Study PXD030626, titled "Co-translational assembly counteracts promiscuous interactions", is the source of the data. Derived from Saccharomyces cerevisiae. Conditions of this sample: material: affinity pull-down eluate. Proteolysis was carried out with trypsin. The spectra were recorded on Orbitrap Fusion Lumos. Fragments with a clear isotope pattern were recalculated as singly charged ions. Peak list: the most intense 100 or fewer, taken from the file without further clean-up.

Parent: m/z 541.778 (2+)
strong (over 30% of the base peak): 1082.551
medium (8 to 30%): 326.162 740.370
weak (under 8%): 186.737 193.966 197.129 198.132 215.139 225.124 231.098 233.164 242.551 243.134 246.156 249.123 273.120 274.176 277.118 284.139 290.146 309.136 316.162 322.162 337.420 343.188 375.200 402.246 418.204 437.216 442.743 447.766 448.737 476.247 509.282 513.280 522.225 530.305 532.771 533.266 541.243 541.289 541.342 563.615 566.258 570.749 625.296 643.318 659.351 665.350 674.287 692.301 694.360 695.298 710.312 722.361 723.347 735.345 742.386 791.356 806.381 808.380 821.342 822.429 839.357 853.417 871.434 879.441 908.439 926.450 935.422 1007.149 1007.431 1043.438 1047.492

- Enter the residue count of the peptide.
  Length: 9 residues.

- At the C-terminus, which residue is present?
  That is arginine (R).

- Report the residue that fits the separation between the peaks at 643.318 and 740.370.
  The gap comes to 97.052. The residue that fits is proline (P), residue mass 97.053.

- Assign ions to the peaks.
  290.146 y2 +DR, 418.204 y4 +AG, 643.318 y6 +PQ, 322.162 y6++, 740.370 y7 +P, 448.737 y8++ +R, 343.188 b2 +WR, 665.350 b5 +PPQ, 908.439 b8 +AGD, 273.120 y2-NH3, 722.361 y7-H2O, 723.347 y7-NH3, 879.441 y8-NH3, 326.162 b2-NH3, 532.771 parent-H2O++, 533.266 parent-NH3++, 1082.551 parent, 566.258 internal PPQAGD

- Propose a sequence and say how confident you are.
    WRPPQAGDR: 99%

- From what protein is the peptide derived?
  DNA-directed RNA polymerases I, II, and III subunit RPABC3 (RPB8, P20436), residues 79 to 87.

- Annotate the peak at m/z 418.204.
  m/z 418.204 is due to y4, that is, the last 4 residues (AGDR), charge 1+.

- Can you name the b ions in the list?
  b2, b5 and b8.

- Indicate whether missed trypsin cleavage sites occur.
  It has none.